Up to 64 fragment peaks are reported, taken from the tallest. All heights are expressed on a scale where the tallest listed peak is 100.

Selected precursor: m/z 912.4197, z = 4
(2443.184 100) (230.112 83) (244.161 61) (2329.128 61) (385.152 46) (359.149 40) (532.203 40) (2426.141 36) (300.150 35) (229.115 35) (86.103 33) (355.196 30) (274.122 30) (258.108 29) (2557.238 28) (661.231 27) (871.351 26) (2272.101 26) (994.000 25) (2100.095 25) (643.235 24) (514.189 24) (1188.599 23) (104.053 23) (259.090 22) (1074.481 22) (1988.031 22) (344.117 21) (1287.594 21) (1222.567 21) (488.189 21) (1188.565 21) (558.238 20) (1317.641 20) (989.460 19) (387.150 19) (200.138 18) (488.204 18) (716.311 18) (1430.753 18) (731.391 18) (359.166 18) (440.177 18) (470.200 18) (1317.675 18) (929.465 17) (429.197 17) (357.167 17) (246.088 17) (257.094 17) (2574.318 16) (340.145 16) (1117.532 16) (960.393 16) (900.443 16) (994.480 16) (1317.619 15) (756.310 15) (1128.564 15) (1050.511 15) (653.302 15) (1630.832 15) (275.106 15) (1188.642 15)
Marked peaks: y2 at 244.161, y6 at 731.391, y8 at 989.460, y10 at 1188.599, y11 at 1317.641, y12 at 1430.753, y14 at 1630.832, y16^2 at 929.465, y17^2 at 994.000, y18 at 2100.095, y20 at 2272.101, y21 at 2329.128, y22 at 2443.184, y23^2 at 1287.594, b2 at 275.106, b4 at 532.203, b8 at 960.393, y3-18 at 355.196, y22-17 at 2426.141, y23-17 at 2557.238, b2-18 at 257.094, b3-18 at 385.152, b4-18 at 514.189, b5-18 at 643.235, b6-18 at 756.310, b7-18 at 871.351, internal AK at 200.138, internal LD at 229.115, internal TQ at 230.112, internal MN at 246.088, internal QE at 258.108, internal EE at 259.090, internal NGGD at 344.117, internal QEE at 387.150, internal ELDA at 429.197, imm. M at 104.053
Top candidate: [Acetyl]-MTQEELDALMNGGDLENLEALEAKEETKEEPK (confident, 99%)
Mods: acetylation on the N-terminus
Elemental formula: C152H248N38O61S2
Explained intensity: 65%
Bond coverage: 17 of 31
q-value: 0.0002
Order not fixed by the main ion series: M1-T2, Q3-E4, E5-A8, G13-D14, N17-L18, E19-A20, A23-K24, T27-E30, P31-K32

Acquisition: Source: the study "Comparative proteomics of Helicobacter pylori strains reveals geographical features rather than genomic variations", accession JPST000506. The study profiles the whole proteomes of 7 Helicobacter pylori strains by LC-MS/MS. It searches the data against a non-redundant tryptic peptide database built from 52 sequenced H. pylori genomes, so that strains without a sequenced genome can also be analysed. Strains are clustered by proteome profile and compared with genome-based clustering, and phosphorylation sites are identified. Digestion of the proteins employed trypsin.